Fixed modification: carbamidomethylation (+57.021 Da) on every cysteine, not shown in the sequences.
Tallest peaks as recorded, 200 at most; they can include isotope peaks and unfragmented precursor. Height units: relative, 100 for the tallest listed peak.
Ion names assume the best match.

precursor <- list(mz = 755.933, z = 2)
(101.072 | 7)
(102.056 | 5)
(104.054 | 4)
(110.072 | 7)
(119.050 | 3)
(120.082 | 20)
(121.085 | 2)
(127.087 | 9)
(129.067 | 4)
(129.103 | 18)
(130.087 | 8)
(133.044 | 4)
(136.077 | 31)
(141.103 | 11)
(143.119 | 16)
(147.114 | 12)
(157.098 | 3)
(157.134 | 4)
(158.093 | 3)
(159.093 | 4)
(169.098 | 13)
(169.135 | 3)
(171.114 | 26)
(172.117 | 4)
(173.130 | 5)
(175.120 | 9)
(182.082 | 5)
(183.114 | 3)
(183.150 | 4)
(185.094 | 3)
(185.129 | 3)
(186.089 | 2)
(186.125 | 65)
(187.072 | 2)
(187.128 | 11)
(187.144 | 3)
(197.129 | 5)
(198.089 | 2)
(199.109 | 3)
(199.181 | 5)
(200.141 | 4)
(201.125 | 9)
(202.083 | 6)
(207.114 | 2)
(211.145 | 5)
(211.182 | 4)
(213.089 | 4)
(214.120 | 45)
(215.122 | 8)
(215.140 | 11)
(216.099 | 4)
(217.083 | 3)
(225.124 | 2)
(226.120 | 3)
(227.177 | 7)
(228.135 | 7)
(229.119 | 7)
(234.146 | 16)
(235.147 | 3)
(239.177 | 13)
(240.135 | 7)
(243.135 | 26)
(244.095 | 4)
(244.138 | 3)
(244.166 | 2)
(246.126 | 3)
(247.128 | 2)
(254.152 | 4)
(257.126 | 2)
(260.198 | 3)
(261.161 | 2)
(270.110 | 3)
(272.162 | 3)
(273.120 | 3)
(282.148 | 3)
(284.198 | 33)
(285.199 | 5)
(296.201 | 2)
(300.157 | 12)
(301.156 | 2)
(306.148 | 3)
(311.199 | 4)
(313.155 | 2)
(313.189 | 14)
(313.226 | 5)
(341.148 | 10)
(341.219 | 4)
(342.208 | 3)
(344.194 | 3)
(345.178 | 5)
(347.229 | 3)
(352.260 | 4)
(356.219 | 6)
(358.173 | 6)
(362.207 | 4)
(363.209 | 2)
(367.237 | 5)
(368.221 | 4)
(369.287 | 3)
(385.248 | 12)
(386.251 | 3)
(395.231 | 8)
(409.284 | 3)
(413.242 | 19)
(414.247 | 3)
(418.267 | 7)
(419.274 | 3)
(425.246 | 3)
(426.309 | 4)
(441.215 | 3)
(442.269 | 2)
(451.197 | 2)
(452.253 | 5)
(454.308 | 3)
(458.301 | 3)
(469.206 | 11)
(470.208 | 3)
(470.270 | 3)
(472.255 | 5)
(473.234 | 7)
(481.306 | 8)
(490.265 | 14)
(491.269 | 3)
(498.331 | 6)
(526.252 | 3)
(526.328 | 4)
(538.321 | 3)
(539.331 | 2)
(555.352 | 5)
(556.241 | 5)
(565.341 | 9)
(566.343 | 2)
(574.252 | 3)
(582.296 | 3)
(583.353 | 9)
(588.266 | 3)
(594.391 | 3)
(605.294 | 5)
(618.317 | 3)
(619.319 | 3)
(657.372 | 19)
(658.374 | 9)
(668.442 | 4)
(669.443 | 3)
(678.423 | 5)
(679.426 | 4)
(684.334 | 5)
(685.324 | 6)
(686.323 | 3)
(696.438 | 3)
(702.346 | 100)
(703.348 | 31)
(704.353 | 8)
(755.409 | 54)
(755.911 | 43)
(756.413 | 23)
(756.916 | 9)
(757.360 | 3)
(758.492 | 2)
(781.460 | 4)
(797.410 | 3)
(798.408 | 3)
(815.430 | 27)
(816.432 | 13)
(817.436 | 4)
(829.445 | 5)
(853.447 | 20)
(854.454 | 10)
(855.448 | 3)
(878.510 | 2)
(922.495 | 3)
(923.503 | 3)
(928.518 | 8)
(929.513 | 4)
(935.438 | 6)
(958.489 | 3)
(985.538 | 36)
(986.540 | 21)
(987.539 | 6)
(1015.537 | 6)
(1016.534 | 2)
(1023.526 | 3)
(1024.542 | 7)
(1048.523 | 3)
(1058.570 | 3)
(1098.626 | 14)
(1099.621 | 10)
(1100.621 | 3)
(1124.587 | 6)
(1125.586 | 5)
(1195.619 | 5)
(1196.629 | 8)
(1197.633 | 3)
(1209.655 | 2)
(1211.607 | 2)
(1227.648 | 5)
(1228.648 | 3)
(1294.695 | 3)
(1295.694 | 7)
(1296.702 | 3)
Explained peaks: 702.346 y6, 985.538 y9, 284.198 b3, 703.348 y6 13C, 815.430 y7, 171.114 b2, 986.540 y9 13C, 413.242 b4, 129.103 y1-18, 143.119 a2, 234.146 y2, 490.265 y4, 1098.626 y10, 816.432 y7 13C, 147.114 y1, 300.157 int(ELG), 385.248 a4, 469.206 int(PDQQ), 341.148 int(PDQ), 1099.621 y10 13C, 583.353 b6, 565.341 b6-18, 704.353 y6 13C2, 130.087 y1-17, 928.518 y8, 395.231 b4-18, 473.234 y4-17, 101.072 imm(Q), 685.324 y6-17, 498.331 a5, 356.219 int(LLE), 987.539 y9 13C2, 472.255 y4-18, 556.241 int(PDQQS), 605.294 y5, 678.423 b7-18, 345.178 y3-17, 555.352 a6, 102.056 imm(E), 684.334 y6-18, 285.199 b3 13C, 929.513 y8 13C, 526.328 b5, 362.207 y3, 817.436 y7 13C2, 668.442 a7, 172.117 b2 13C, 679.426 b7-18 13C, 798.408 y7-17, 282.148 int(ELG-18), 588.266 y5-17, 1100.621 y10 13C2, 414.247 b4 13C, 686.323 y6-17 13C, 491.269 y4 13C, 386.251 a4 13C, 344.194 y3-18, 696.438 b7, 470.208 int(PDQQ) 13C, 669.443 a7 13C, 235.147 y2 13C, 566.343 b6-18 13C, 1209.655 y11-18
Shortlist: {"GLLELGLLPDQQSK": 0.99}
Formula: C67H115N17O22 | Species: Candida albicans | Observed mass: 1509.851 Da | Order taken from the database: G1-L2
Likely co-fragmented peptide: NVVATTEDLFALSK, charge 2, m/z 754.41; its peaks: 214.120 b2, 313.189 b3, 347.229 y3, 418.267 y4, 922.495 y8, 1124.587 y10, 1294.695 y12

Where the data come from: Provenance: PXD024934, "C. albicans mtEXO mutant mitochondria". The sample originates from Candida albicans. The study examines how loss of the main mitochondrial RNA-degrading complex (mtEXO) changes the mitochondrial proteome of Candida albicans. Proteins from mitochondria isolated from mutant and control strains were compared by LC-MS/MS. Isolated mitochondria; filter-aided sample preparation with trypsin digestion on 30 kDa spin filters; LC-MS/MS on an LTQ Orbitrap Elite. The sample: material: isolated mitochondria; extract: FASP trypsin digest. Proteins were cut into peptides with trypsin. Mass spectrometer: LTQ Orbitrap Elite. Fragmentation method: HCD.